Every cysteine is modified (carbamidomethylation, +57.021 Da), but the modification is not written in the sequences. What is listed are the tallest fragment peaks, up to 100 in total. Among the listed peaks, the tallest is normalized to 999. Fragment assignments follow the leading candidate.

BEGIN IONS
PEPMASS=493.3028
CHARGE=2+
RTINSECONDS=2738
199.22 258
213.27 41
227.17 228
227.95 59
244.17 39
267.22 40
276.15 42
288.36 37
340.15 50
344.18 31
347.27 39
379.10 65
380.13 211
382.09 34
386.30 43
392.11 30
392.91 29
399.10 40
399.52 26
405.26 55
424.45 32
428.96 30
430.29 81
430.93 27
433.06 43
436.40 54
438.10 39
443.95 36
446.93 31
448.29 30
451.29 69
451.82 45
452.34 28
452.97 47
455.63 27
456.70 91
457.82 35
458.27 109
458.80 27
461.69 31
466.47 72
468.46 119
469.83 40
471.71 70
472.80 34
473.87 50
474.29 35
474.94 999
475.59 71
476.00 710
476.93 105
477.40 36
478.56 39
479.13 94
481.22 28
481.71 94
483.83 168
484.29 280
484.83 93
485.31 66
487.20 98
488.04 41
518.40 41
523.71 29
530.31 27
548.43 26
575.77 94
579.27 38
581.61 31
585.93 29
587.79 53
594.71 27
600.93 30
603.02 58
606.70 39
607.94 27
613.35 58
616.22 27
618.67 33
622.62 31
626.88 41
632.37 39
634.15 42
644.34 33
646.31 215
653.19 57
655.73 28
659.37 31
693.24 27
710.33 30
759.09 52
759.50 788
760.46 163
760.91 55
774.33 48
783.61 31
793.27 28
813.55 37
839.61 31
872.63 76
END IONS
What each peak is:
- y2, 276.15
- y3, 405.26
- y4, 518.40
- y5, 646.31
- y6, 759.50
- y6²⁺, 380.13
- y7, 872.63
- b2, 227.17
- b4, 468.46
- b5, 581.61
- b7, 839.61
- a2, 199.22
- prec-H2O²⁺, 484.29
- y6 13C, 760.46
Interpretation: LLLQIEEK (99%)
Theoretical neutral mass: 984.5855 Da | Intensity explained: 31% | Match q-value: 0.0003 | Observed mass: 984.591 Da

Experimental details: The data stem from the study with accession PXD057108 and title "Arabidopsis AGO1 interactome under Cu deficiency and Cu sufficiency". The sample analysed here came from Arabidopsis thaliana. The sample: strain: Col-0; material: seedlings; time: 12 days growth; extract: Strep-Tactin affinity purification of TST-AGO1 complexes. Digestion of the proteins employed trypsin. For these measurements the instrument was Orbitrap Fusion and fragmentation was done by CID. Fragment tolerance: 0.5 m/z.